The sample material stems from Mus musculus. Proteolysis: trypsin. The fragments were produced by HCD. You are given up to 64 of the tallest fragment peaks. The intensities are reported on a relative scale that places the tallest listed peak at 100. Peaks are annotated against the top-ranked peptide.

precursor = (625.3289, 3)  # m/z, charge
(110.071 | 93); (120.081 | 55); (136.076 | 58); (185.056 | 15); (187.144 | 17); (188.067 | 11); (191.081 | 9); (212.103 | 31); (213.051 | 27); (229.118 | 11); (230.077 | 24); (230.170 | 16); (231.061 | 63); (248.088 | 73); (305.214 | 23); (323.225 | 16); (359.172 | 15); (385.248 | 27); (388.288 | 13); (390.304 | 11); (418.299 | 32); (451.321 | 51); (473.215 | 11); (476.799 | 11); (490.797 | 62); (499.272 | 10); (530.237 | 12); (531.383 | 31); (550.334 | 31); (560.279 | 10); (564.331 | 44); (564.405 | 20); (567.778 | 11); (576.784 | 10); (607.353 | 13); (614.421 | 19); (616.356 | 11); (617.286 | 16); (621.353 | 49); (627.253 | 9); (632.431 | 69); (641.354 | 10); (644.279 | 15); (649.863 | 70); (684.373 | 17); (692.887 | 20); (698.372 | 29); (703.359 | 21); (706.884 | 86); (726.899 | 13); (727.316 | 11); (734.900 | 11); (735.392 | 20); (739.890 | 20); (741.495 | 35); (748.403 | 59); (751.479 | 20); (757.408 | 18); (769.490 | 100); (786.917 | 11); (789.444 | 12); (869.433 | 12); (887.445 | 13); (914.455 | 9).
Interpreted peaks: 248.088 y_2 +DN, 418.299 b_1 +(tmtpro)-I, 531.383 b_2 +I, 632.431 b_3 +T, 769.490 b_4 +H, 385.248 b_4 2+, 490.797 b_6 2+ +PN, 564.331 b_7 2+ +F, 621.353 b_8 2+ +N, 649.863 b_9 2+ +G, 706.884 b_10 2+ +N, 757.408 b_11 2+ +T, 230.077 y_2-H2O, 231.061 y_2-NH3, 614.421 b_3-H2O, 751.479 b_4-H2O, 641.354 b_9-NH3 2+, 698.372 b_10-NH3 2+, 748.403 b_11-H2O 2+, 390.304 a_1, 741.495 a_4, 212.103 int. PN, 229.118 int. LD, 359.172 int. PNF, 473.215 int. PNFN, 530.237 int. PNFNG, 644.279 int. PNFNGN, 110.071 immonium H, 120.081 immonium F, 305.214 cleaved tag
Ranking:
1. (tmtpro)-IITHPNFNGNTLDN 0.99
Formula: C76[13C]7H129N21[15N]2O26
Theoretical neutral mass: 1872.9655 Da
Mass error: -0.3 ppm
Share of listed intensity explained: 68%
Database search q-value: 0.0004
From protein: Trypsin (P00761)
Taxon: Sus scrofa